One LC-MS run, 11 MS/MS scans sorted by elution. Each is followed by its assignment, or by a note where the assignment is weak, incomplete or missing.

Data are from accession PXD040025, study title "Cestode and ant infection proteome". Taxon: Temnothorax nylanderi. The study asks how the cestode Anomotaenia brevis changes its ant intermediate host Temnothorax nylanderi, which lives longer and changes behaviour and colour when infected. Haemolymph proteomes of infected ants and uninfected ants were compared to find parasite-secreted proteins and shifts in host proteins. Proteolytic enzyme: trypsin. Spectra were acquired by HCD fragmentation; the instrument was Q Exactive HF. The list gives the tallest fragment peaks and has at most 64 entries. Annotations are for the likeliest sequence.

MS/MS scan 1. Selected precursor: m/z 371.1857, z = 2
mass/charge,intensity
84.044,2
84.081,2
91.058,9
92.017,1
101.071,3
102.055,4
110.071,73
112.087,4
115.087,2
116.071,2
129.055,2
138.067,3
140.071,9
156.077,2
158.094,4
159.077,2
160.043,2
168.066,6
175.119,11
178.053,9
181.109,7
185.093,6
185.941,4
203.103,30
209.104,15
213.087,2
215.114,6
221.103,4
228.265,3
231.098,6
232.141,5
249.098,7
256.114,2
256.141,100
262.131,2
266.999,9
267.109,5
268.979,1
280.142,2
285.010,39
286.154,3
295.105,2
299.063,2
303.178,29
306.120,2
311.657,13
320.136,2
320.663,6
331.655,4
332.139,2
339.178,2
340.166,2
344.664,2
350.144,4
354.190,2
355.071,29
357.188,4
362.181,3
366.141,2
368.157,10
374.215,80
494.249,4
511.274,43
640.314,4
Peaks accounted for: 175.119 is y1; 232.141 is y2; 303.178 is y3; 374.215 is y4; 511.274 is y5; 256.141 is y5^2; 640.314 is y6; 320.663 is y6^2; 231.098 is b2; 368.157 is b3; 158.094 is y1-17; 215.114 is y2-17; 286.154 is y3-17; 357.188 is y4-17; 494.249 is y5-17; 311.657 is y6-18^2; 213.087 is b2-18; 350.144 is b3-18; 203.103 is a2; 340.166 is a3; 362.181 is precursor-18^2; 181.109 is internal HA-28; 209.104 is internal HA; 249.098 is internal EH-18; 267.109 is internal EH; 280.142 is internal HAA; 84.044 is imm. E-18; 102.055 is imm. E; 110.071 is imm. H; 112.087 is imm. R-17
Assignment: TEHAAGR
Certainty: 99%
Matched intensity: 74%
Bonds covered: 6 of 6
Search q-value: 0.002

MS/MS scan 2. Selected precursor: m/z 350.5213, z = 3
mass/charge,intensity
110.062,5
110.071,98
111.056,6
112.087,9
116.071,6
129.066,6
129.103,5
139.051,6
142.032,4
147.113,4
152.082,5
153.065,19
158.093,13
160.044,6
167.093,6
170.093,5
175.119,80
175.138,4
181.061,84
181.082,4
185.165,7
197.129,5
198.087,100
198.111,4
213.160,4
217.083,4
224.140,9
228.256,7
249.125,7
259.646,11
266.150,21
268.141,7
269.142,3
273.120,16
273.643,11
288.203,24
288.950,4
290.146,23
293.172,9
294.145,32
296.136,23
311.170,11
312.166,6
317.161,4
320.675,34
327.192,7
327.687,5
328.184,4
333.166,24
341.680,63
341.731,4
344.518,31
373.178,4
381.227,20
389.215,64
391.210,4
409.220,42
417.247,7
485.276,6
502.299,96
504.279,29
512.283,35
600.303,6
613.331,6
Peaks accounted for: 175.119 is y1; 288.203 is y2; 417.247 is y3; 504.279 is y4; 296.136 is b2; 409.220 is b3; 273.643 is b4^2; 317.161 is b5^2; 158.093 is y1-17; 312.166 is y5-18^2; 391.210 is b3-18; 167.093 is a1; 268.141 is a2; 381.227 is a3; 344.518 is precursor-18^3; 110.071 is imm. H; 112.087 is imm. R-17
Assignment: H[Carbamidomethyl]TLHSEIR
Certainty: 60%
Other contenders: [Carbamidomethyl]-HTLHSEIR (10%)
The fragments leave the site open.

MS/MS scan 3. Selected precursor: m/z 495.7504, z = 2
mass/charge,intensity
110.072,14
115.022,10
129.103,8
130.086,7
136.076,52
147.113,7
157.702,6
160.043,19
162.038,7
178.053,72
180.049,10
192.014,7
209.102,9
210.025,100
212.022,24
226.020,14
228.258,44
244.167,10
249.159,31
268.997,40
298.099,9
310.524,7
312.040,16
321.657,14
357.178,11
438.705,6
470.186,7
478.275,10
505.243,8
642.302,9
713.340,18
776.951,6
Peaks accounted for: 147.113 is y1; 244.167 is y2; 505.243 is y4; 642.302 is y5; 321.657 is y5^2; 713.340 is y6; 357.178 is y6^2; 438.705 is y7^2; 129.103 is y1-18; 130.086 is y1-17; 249.159 is a2; 470.186 is internal AHC[Carbamidomethyl]T; 110.072 is imm. H; 136.076 is imm. Y
Assignment: LYAHC[Carbamidomethyl]TPK as its M+1 isotope
Certainty: 99%
Matched intensity: 33%
Bonds covered: 6 of 7
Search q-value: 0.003

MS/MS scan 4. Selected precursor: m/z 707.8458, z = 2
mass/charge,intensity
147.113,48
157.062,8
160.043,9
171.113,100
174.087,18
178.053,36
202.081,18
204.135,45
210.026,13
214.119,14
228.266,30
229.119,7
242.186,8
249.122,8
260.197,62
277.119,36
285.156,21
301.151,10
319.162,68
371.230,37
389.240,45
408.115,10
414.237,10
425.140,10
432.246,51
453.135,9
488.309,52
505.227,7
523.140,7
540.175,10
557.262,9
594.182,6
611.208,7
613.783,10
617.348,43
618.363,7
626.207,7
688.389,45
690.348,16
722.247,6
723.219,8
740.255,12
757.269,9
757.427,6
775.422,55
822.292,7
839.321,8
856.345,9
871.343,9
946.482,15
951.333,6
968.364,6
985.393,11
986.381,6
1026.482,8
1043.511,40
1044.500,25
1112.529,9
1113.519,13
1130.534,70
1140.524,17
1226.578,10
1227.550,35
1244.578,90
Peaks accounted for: 147.113 is y1; 260.197 is y2; 389.240 is y3; 488.309 is y4; 617.348 is y5; 688.389 is y6; 775.422 is y7; 946.482 is y9; 1043.511 is y10; 1130.534 is y11; 1244.578 is y12; 171.113 is b2; 285.156 is b3; 242.186 is y2-18; 371.230 is y3-18; 1026.482 is y10-17; 1112.529 is y11-18; 557.262 is y11-17^2; 1227.550 is y12-17; 613.783 is y12-18^2; 174.087 is internal NS-28; 202.081 is internal NS; 214.119 is internal VN; 229.119 is internal EV; 301.151 is internal VNS
Assignment: AVNSD[Dehydrated]GNSAEVELK
Certainty: 85%
Matched intensity: 60%
Bonds covered: 11 of 13
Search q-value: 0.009

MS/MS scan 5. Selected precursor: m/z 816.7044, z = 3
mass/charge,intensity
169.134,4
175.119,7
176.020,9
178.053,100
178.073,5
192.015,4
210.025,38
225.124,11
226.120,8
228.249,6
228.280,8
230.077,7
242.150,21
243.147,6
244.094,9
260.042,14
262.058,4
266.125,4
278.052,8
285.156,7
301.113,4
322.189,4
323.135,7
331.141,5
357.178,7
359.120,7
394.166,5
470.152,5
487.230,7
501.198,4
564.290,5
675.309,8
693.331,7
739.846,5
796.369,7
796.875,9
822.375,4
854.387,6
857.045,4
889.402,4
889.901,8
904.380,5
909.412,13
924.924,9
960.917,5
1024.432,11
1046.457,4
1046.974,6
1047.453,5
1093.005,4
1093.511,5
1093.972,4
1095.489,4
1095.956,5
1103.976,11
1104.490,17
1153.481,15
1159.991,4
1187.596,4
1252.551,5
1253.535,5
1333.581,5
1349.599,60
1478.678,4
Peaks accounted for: 175.119 is y1; 322.189 is y2; 564.290 is y4; 693.331 is y5; 822.375 is y6; 909.412 is y7; 1024.432 is y8; 1153.481 is y9; 1252.551 is y10; 1349.599 is y11; 675.309 is y11^2; 796.369 is y13^2; 889.402 is y15^2; 924.924 is y16^2; 1046.457 is y18^2; 1103.976 is y19^2; 242.150 is b2; 357.178 is b3; 225.124 is b2-17; 301.113 is internal ADN; 359.120 is internal DNE; 501.198 is internal EENQ; 796.875 is y13^2 13C; 889.901 is y15^2 13C
Assignment: LQDNEAADNKPVEDSEENQFR
Certainty: 99%
Matched intensity: 40%
Bonds covered: 15 of 20
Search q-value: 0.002

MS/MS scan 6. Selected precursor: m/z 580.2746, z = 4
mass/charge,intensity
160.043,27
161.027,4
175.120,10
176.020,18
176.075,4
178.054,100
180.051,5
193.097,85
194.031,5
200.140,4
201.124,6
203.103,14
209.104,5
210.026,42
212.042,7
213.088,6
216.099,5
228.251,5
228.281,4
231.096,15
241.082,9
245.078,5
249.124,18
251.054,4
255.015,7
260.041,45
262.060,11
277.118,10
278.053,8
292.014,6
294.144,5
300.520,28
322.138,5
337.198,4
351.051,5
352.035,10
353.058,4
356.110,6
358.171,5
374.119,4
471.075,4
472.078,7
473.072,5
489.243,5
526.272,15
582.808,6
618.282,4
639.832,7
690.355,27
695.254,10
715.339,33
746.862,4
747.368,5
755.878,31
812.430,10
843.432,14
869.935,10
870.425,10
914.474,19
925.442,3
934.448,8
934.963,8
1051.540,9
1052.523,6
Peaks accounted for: 175.120 is y1; 489.243 is y4; 618.282 is y5; 715.339 is y6; 358.171 is y6^2; 843.432 is y7; 914.474 is y8
Assignment: YTEEDIM[Oxidation]NNLYAKPENAER as its M+2 isotope
Certainty: 70%

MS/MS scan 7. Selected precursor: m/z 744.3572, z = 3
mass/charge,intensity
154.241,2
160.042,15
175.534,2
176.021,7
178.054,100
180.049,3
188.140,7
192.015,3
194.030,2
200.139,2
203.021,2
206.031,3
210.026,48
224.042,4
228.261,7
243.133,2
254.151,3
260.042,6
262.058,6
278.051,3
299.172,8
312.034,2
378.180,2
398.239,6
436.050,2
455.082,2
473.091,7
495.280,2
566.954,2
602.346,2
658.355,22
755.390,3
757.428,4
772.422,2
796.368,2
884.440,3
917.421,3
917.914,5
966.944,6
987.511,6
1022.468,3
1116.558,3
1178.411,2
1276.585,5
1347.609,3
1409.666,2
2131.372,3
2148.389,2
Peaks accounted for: 658.355 is y5; 757.428 is y6; 987.511 is y8; 1116.558 is y9; 1276.585 is y10; 1347.609 is y11; 917.421 is y15^2; 966.944 is y16^2; 299.172 is b2; 398.239 is b3; 755.390 is b6; 884.440 is b7; 1022.468 is y17-17^2; 917.914 is y15^2 13C
Assignment: [Carbamidomethyl]-IQVLEDEAC[Carbamidomethyl]ETEVPEREK
Certainty: 70%

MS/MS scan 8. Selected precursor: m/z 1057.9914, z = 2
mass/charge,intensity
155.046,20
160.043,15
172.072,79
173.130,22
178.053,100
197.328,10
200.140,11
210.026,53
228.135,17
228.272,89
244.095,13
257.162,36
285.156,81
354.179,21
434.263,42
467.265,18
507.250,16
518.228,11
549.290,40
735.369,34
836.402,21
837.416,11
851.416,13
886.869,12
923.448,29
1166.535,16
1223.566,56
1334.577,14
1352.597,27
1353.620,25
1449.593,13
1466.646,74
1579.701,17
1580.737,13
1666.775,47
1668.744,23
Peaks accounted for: 434.263 is y4; 549.290 is y5; 735.369 is y6; 923.448 is y8; 1166.535 is y10; 1223.566 is y11; 1352.597 is y12; 1466.646 is y13; 1666.775 is y15; 172.072 is b2; 285.156 is b3; 1334.577 is y12-18; 155.046 is b2-17; 518.228 is b5-17; 257.162 is a3; 200.140 is internal NI-28; 228.135 is internal NI; 244.095 is internal NE
Assignment: GNIYSINEGNESTWDSSIK as its M+1 isotope
Certainty: 99%
Matched intensity: 57%
Bonds covered: 11 of 18
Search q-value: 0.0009

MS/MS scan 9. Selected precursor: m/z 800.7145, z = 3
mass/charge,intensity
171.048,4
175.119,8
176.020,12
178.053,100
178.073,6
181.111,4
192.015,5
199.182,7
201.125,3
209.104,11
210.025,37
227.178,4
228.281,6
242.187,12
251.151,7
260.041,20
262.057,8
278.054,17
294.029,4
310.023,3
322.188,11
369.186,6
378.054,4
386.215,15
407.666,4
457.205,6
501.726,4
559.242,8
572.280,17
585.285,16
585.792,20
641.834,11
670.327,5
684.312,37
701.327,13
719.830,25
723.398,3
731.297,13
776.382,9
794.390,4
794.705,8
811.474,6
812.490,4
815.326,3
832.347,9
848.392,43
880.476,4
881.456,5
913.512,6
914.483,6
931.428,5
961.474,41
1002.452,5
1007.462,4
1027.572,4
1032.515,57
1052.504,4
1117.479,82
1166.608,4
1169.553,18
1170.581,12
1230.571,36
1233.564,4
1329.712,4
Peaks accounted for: 175.119 is y1; 386.215 is y3; 572.280 is y5; 701.327 is y6; 848.392 is y7; 961.474 is y8; 1032.515 is y9; 1169.553 is y10; 585.285 is y10^2; 641.834 is y11^2; 731.297 is b6; 832.347 is b7; 931.428 is b8; 1002.452 is b9; 501.726 is b9^2; 1117.479 is b10; 559.242 is b10^2; 1230.571 is b11; 684.312 is b12^2; 719.830 is b13^2; 776.382 is b14^2; 1007.462 is b18^2; 369.186 is y3-17; 815.326 is b7-17; 407.666 is b7-18^2; 457.205 is b8-18^2; 794.390 is precursor-18^3; 794.705 is precursor-17^3; 181.111 is internal HA-28; 201.125 is internal TV; 209.104 is internal HA; 251.151 is internal IH; 322.188 is internal IHA; 585.792 is y10^2 13C
Assignment: NRSEEDTVADIHAIFEGEPNR as its M+1 isotope
Certainty: 99%
Matched intensity: 64%
Bonds covered: 13 of 20
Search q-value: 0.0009

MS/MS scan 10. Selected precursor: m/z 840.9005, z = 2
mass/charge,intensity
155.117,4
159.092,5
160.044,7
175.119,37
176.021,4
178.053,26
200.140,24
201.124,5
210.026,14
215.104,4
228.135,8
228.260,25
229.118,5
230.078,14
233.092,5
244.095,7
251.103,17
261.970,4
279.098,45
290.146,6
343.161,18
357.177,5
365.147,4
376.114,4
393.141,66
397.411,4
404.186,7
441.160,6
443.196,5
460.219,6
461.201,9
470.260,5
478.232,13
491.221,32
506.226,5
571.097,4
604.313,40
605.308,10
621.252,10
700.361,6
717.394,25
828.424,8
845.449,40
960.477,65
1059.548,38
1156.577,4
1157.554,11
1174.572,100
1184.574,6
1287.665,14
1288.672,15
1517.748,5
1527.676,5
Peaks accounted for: 175.119 is y1; 290.146 is y2; 404.186 is y3; 491.221 is y4; 604.313 is y5; 717.394 is y6; 845.449 is y7; 960.477 is y8; 1059.548 is y9; 1174.572 is y10; 1287.665 is y11; 279.098 is b2; 393.141 is b3; 506.226 is b4; 621.252 is b5; 700.361 is y6-17; 828.424 is y7-17; 1157.554 is y10-17; 376.114 is b3-17; 251.103 is a2; 365.147 is a3; 478.232 is a4; 200.140 is internal NI-28; 201.124 is internal LS; 215.104 is internal DV; 228.135 is internal NI; 229.118 is internal ID; 230.078 is internal DN; 244.095 is internal DQ; 343.161 is internal DNI; 357.177 is internal DQI; 470.260 is internal DQIL; 1288.672 is y11 13C
Assignment: YDNIDVDQILSNDR as its M+1 isotope
Certainty: 99%
Matched intensity: 82%
Bonds covered: 12 of 13
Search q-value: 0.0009

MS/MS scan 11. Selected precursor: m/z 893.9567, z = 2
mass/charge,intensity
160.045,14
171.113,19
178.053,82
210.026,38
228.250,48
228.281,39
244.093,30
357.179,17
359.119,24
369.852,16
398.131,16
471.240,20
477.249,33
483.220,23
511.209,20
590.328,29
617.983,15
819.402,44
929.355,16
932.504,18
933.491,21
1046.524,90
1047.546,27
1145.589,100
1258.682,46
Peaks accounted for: 477.249 is y4; 590.328 is y5; 819.402 is y7; 932.504 is y8; 1046.524 is y9; 1145.589 is y10; 1258.682 is y11; 171.113 is b2; 511.209 is b6-18; 244.093 is internal N[Deamidated]GA; 357.179 is internal N[Deamidated]GAI; 359.119 is internal DN[Deamidated]GA
Assignment: GIDN[Deamidated]GAIVNINDIC[Carbamidomethyl]GLK
Certainty: 90%
Matched intensity: 56%
Bonds covered: 8 of 16